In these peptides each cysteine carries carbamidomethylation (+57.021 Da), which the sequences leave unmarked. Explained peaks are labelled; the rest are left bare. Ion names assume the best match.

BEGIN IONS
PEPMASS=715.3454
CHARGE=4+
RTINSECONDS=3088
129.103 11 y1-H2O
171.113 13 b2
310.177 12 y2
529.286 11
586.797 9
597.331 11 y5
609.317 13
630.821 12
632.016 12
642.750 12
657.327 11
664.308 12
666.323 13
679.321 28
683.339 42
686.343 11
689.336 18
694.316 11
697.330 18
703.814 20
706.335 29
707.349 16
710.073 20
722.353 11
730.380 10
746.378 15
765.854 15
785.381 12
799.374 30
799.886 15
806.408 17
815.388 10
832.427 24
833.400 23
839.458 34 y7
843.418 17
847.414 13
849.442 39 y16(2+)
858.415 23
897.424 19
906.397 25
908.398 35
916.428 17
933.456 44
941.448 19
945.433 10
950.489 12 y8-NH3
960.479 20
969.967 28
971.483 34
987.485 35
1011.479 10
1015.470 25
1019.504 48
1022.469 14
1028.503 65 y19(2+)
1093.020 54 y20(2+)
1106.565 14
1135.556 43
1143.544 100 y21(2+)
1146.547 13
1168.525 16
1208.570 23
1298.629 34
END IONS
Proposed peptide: VAATTETEDNESGKGSEGKQELSTVYK - probable, 90%
Molecular formula: C118H192N32O50 | Bond coverage: 8 of 26 | Protein match: SAG-related sequence protein SRS48Q (TGVEG_442290, V4Z6T0) | Protein positions: 108-134 | Taxon: Toxoplasma gondii | Order not fixed by the main ion series: V1-A2, A3-E6, D9-E11, S12-Q20, E21-L22, S23-V25, Y26-K27

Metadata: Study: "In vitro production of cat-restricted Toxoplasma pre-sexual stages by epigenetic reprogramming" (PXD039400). The study's record names Homo sapiens and Toxoplasma gondii RH. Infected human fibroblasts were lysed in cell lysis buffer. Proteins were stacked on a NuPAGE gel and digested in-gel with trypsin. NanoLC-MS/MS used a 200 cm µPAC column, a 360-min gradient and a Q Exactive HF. Sample conditions: strain: RH AP2XII-1 mAID / AP2XI-2 mAID; material: infected human foreskin fibroblast cells; genotype: AP2XII-1 and AP2XI-2 conditional double knockdown (auxin-inducible degron); treatment: indole-3-acetic acid (AP2 depletion); time: 48 h; medium: DMEM with 10% fetal bovine serum. The protease used was trypsin. MS/MS acquired on Q Exactive HF.